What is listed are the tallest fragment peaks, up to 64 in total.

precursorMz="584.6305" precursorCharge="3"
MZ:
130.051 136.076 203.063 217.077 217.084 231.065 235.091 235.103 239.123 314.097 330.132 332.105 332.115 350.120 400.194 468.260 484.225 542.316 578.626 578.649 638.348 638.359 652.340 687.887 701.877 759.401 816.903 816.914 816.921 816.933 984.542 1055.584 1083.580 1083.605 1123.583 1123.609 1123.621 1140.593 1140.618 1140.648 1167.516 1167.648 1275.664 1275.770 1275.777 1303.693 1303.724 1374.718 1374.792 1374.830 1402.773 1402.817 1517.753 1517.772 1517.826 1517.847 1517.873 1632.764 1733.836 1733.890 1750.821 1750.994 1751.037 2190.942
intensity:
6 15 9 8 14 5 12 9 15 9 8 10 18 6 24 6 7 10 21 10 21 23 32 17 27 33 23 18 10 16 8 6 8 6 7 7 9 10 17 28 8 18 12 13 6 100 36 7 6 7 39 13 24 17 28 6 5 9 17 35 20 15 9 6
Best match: GRGEPRFIAVGYVDDT [99%]
Chemical formula: C77H118N22O25; Monoisotopic mass: 1750.8638 Da; Precursor mass error: +3.3 ppm; Explained intensity: 42%; Bond coverage: 8 of 15; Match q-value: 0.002; Neutral mass: 1750.870 Da; Residues the ladder does not order: G1-E4, P5-A9
Fragment annotation: 1303.693 (b12); 1402.773 (b13); 759.401 (b14^2); 652.340 (b12^2); 701.877 (b13^2); 400.194 (b4); 578.626 (precursor-H2O^3); 816.914 (b15^2); 1140.618 (b11); 1517.772 (b14); 136.076 (Imm-Y); 217.084 (y2-H2O); 235.091 (y2); 542.316 (b10^2); 332.105 (y3-H2O); 984.542 (b9); 330.132 (int VDD); 1123.609 (b11-NH3); 350.120 (y3); 1083.605 (b10)

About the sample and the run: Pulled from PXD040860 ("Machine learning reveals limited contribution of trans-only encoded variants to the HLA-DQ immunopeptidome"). Sample from Homo sapiens. The sample: run type: fraction series; strain: IHW09023; material: HLA-homozygous B lymphoblastoid cells; medium: RPMI with 15% fetal bovine serum and sodium pyruvate; extract: HLA-DQ-bound peptides (SPVL3 antibody affinity eluate); fraction: RP-HPLC fraction 21. Keep in mind that nobody digested this sample with a protease before measuring it. These spectra were measured on TripleTOF 5600.